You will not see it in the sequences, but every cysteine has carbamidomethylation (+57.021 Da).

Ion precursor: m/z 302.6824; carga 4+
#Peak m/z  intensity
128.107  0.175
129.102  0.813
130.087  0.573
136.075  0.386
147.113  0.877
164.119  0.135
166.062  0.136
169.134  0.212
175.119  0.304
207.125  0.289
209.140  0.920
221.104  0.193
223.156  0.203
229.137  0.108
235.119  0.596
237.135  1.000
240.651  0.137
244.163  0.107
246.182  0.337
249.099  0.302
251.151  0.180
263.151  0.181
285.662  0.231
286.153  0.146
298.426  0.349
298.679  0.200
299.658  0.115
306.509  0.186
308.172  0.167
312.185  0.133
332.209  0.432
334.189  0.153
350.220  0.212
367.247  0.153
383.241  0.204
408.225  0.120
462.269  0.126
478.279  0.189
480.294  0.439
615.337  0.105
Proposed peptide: HVLQHLPHVK
How sure: confident
Theoretical neutral mass: 1206.6986 Da; Observed mass: 1206.700 Da; Order not shown by the fragments: H1-V2
Assignments: 237.135 is b2, 209.140 is a2, 147.113 is y1, 129.102 is y1-H2O, 235.119 is int(PH), 130.087 is y1-NH3, 480.294 is y4, 332.209 is b3-H2O, 298.426 is precursor-NH3++++, 246.182 is y2, 207.125 is int(PH-CO), 350.220 is b3, 383.241 is y3, 223.156 is int(HL-CO), 298.679 is precursor-NH3++++ 13C, 478.279 is b4, 251.151 is int(HL), 308.172 is b5++, 334.189 is int(PHV), 240.651 is y4++, 299.658 is b5-NH3++, 615.337 is b5

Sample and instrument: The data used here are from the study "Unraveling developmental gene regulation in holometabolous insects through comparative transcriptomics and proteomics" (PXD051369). The analysed material came from Bombyx mori. Conditions of this sample: material: whole animal; time: pupa, day 3 post-pupation; stage: pupa. Peptides were produced with trypsin as the protease. The mass spectrometer used was Orbitrap Exploris 480, with HCD as the fragmentation method.